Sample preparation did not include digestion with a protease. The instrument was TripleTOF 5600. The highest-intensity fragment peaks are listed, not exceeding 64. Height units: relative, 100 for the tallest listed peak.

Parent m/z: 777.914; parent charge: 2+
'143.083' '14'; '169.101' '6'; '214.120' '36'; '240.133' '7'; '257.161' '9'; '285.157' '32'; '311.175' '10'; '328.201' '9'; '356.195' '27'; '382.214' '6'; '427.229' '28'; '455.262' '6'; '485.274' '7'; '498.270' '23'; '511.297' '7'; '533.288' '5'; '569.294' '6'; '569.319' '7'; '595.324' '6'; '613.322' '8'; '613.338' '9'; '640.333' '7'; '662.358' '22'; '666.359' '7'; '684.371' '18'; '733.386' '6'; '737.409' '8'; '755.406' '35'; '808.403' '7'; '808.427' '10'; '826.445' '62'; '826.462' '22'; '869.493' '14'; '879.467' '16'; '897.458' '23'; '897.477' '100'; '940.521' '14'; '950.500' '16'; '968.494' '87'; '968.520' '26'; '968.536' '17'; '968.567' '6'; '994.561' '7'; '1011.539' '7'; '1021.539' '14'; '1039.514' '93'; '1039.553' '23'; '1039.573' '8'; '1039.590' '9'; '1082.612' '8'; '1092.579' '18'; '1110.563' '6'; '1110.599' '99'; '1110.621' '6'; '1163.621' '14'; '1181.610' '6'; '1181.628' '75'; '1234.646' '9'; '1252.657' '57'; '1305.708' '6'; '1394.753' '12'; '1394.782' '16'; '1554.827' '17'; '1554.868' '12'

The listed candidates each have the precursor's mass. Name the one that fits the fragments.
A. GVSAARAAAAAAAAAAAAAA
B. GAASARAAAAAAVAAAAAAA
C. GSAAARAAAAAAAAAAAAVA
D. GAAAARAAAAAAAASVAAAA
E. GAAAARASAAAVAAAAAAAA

Pick A, GVSAARAAAAAAAAAAAAAA. In terms of matched b and y ions, the counts are 13 for A, 7 for B, 2 for C, 7 for D and 10 for E.

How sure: 0.90
Interpreted peaks:
- 897.477: b11+
- 1110.599: b14+
- 1181.628: b15+
- 826.445: b10+
- 1252.657: b16+
- 755.406: b9+
- 968.520: b12+
- 662.358: b17++
- 684.371: b8+
- 1092.579: b14-H2O+
- 1554.827: prec+
- 950.500: b12-H2O+
- 879.467: b11-H2O+
- 940.521: a12+
- 869.493: a11+
- 1021.539: b13-H2O+
- 1163.621: b15-H2O+
- 1394.753: b18+
- 808.427: b10-H2O+
- 613.338: b7+
- 1234.646: b16-H2O+
- 1039.573: b13+
- 737.409: b9-H2O+
- 666.359: b8-H2O+
- 1305.708: b17-H2O+
- 595.324: b7-H2O+
- 733.386: b19++